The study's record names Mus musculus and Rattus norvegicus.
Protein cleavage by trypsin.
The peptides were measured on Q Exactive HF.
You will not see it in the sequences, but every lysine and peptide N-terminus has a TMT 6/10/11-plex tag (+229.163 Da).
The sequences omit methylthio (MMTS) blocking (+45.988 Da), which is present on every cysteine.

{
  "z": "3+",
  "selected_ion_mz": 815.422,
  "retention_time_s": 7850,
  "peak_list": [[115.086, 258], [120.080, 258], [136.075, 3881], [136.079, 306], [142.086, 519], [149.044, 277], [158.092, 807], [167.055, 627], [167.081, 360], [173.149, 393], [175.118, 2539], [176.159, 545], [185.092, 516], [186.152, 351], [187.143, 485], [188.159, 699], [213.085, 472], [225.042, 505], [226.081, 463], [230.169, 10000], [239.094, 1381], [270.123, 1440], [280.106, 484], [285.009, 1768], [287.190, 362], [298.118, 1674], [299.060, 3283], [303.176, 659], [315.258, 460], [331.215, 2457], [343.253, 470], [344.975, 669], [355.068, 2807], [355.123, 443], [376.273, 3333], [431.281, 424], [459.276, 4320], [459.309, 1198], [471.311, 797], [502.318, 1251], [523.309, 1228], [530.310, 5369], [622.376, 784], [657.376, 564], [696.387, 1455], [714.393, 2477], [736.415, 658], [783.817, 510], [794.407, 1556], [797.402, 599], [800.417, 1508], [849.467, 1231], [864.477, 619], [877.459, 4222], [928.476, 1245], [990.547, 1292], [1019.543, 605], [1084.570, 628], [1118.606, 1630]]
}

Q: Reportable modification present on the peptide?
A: Yes, it bears oxidation on M16.

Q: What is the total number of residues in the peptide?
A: Peptide length = 17 residues.

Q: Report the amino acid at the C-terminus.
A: Lysine, i.e. K.

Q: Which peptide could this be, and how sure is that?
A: TQAPSYLQQNGVQNYM[+15.9949]K (prob. 99%)

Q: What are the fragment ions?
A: 136.08 (imm Y), 167.08 (internal PS-H2O), 185.09 (internal PS), 230.17 (whole tag), 331.22 (b1), 376.27 (y1), 431.28 (a2), 459.28 (b2), 459.31 (y2-CH4SO), 502.32 (a3), 523.31 (y2), 530.31 (b3), 622.38 (y3-CH4SO), 696.39 (b5-H2O), 714.39 (b5), 736.42 (y4-CH4SO), 800.42 (y4), 849.47 (a6), 864.48 (y5-CH4SO), 877.46 (b6), 928.48 (y5), 990.55 (b7), 1084.57 (y7), 1118.61 (b8)